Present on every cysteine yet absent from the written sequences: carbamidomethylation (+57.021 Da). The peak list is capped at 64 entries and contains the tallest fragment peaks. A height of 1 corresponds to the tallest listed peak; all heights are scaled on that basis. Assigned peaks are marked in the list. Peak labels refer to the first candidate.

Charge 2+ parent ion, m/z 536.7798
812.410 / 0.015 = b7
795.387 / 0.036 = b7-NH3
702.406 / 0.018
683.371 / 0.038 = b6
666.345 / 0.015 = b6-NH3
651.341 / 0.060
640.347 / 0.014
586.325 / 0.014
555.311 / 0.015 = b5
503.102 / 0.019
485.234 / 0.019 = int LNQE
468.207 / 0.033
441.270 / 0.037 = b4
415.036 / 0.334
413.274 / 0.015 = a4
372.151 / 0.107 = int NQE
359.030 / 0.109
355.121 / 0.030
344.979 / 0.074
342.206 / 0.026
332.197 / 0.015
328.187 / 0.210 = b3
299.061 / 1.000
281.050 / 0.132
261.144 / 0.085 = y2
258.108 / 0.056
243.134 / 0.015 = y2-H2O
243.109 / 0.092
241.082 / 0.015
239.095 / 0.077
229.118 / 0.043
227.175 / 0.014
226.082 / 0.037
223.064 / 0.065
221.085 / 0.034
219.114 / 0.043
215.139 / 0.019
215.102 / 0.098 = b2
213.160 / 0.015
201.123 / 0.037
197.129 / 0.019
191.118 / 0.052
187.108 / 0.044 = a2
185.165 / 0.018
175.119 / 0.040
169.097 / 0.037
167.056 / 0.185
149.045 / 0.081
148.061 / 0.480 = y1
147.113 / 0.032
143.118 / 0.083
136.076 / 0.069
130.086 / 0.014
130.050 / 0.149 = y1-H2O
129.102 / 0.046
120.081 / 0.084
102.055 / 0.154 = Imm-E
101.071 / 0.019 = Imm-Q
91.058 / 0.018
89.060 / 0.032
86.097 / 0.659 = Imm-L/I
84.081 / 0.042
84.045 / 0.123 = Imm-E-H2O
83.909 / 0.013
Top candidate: VDLLNQEIE, probability 0.99
Modifications: none | Theoretical neutral mass: 1071.5448 Da | Mass error: +0.2 ppm | Matched intensity: 41% | Protein: Keratin, type II cytoskeletal 2 epidermal (KRT2, P35908) | Location: 303-311 | Taxon: Homo sapiens | Cleavage: one end was not made by the enzyme | Stretches of unproven order: V1-D2

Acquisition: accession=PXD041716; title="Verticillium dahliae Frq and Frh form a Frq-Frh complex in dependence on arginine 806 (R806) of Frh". In terms of species, the sample is from Verticillium dahliae JR2. Mycelia grown 2 days in simulated xylem medium in light; GFP-trap pull-down; chloroform-methanol extraction; trypsin digestion with RapiGest; StageTip cleanup; LC-MS/MS on Q Exactive HF (HCD); MaxQuant/Perseus label-free analysis. Sample conditions: strain: JR2; material: mycelium; medium: simulated xylem medium; time: 2 days; extract: GFP pull-down eluate. Digestion: trypsin. Tandem mass spectra were obtained on Q Exactive HF. Where isotope peaks gave a fragment's charge, it was converted to its singly charged m/z.